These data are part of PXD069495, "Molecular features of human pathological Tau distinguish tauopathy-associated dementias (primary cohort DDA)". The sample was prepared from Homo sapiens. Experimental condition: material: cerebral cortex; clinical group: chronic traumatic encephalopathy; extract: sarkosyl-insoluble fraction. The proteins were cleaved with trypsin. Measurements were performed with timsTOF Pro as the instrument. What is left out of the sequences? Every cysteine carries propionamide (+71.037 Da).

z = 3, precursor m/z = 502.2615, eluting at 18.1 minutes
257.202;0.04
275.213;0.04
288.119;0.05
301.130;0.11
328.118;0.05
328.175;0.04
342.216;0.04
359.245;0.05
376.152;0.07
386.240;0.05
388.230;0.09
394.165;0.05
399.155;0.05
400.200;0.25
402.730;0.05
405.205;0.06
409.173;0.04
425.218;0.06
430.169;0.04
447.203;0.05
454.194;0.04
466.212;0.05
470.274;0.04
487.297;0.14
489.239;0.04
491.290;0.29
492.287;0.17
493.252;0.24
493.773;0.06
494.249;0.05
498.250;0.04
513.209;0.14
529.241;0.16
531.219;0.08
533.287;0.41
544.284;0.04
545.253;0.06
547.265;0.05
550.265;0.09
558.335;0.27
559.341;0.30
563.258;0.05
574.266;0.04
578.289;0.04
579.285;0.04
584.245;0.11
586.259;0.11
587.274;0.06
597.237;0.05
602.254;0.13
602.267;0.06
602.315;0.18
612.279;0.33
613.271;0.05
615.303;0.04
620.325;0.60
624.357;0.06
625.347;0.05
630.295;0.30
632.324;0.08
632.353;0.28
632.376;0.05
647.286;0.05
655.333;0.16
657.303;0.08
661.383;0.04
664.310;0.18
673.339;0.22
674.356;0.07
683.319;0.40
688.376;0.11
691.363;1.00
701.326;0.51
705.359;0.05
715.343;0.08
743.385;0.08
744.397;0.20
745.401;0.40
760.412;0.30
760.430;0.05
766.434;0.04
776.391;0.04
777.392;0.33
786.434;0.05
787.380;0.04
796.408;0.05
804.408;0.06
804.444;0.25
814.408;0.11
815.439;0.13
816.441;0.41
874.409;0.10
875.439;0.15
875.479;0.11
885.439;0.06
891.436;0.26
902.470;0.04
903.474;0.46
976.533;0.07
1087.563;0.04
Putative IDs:
1. VHYETALAESEKK (confidence 98%)
Elemental formula: C66H105N17O23
Monoisotopic mass: 1503.7569 Da
Mass error: +3.8 ppm
Share of listed intensity explained: 40%
Backbone bonds with an ion: 8 of 12
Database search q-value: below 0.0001
Interpreted peaks:
mz,ion
275.213,y2
288.119,int AES
376.152,int YET-H2O
386.240,y3-H2O
394.165,int YET
400.200,b3
402.730,y7++
430.169,int HYE
491.290,y4
529.241,b4
531.219,int HYET
544.284,y10-H2O++
602.315,y5-H2O
612.279,b5-H2O
620.325,y5
630.295,b5
673.339,y6-H2O
683.319,b6-H2O
691.363,y6
701.326,b6
786.434,y7-H2O
796.408,b7-H2O
804.444,y7
814.408,b7
875.479,y8
885.439,b8
976.533,y9
1087.563,y10-H2O
Looks chimeric with: VSAGEAVVNR (2+), giving y3 388.230, y4 487.297, y5 558.335, y7 744.397, y8 815.439, y9 902.470